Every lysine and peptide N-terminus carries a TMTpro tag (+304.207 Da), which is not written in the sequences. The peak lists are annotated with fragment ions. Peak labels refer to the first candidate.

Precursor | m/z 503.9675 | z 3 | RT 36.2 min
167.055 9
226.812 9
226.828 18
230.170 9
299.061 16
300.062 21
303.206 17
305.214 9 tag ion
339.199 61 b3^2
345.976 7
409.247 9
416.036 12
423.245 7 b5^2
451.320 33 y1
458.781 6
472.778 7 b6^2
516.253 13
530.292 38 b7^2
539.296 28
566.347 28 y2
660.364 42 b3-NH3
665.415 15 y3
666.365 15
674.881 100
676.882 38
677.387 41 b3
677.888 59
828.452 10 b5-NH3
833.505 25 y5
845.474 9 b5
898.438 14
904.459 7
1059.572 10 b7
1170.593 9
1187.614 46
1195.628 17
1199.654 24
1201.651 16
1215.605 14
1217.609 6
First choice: TRDPAVDK (high)
PTMs: only the fixed ones; Formula: C53[13C]14H114N14[15N]4O20; Matched intensity: 38%; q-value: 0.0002; Measured neutral mass: 1508.881 Da

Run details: Proteolysis: trypsin. Data were collected on Orbitrap Fusion Lumos.